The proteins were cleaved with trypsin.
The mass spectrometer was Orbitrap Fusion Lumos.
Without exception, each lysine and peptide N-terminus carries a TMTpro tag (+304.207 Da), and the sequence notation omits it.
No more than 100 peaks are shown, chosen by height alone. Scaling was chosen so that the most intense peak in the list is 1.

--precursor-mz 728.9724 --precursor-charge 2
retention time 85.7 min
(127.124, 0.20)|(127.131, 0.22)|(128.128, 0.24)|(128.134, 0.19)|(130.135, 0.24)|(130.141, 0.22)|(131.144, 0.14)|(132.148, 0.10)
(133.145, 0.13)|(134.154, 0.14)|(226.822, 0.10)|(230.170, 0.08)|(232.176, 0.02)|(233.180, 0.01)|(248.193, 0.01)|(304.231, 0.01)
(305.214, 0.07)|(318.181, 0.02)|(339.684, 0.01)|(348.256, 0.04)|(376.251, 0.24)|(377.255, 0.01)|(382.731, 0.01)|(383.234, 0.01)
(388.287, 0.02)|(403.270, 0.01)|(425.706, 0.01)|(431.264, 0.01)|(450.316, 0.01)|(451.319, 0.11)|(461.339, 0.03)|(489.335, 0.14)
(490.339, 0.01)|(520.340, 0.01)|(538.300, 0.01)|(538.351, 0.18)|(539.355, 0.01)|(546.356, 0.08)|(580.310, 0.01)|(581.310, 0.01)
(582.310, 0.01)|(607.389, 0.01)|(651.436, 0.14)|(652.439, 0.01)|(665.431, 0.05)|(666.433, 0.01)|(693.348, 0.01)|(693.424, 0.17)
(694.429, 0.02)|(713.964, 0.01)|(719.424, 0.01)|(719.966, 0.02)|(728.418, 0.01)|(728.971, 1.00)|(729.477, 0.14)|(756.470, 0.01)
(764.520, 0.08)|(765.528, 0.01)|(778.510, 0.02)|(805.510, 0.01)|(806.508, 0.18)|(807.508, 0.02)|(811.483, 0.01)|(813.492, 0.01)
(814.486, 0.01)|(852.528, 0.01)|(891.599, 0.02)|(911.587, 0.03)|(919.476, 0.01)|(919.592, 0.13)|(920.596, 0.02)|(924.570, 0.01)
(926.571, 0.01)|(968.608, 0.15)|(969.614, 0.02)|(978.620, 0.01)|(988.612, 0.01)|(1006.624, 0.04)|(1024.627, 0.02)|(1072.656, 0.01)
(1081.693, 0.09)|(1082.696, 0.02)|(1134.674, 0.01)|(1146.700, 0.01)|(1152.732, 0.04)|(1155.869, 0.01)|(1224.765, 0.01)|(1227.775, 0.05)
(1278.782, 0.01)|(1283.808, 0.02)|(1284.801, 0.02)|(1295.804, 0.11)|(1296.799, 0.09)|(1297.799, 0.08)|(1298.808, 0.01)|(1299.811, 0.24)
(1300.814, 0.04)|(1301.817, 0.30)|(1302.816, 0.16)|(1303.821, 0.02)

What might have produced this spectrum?
AIGFLLSK
Conf.: 99%
Lower-ranked matches: n/a

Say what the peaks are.
tag reporter: 127.124
tag reporter: 127.131
tag reporter: 128.128
tag reporter: 128.134
tag reporter: 130.135
tag reporter: 130.141
tag reporter: 131.144
tag reporter: 132.148
tag reporter: 133.145
tag reporter: 134.154
tag ion: 305.214
int. IGF: 318.181
a1: 348.256
b1: 376.251
b1 13C: 377.255
int. IGFL: 431.264
y1: 451.319
a2: 461.339
b2: 489.335
b2 13C: 490.339
y2-H2O: 520.340
y2: 538.351
y2 13C: 539.355
b3: 546.356
y3: 651.436
y3 13C: 652.439
a4: 665.431
a4 13C: 666.433
b4: 693.424
b4 13C: 694.429
prec-H2O^2+: 719.966
prec^2+: 728.971
prec^2+ 13C: 729.477
y4: 764.520
y4 13C: 765.528
a5: 778.510
b5: 806.508
b5 13C: 807.508
a6: 891.599
y5: 911.587
b6: 919.592
b6 13C: 920.596
y6: 968.608
y6 13C: 969.614
b7-H2O: 988.612
b7: 1006.624
y7: 1081.693
y7 13C: 1082.696

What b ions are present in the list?
b1, b2, b3, b4, b5, b6 and b7.

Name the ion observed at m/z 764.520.
That peak, m/z 764.520, is y4: the last 4 residues (LLSK), charge 1+.

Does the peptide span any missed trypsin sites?
No missed sites.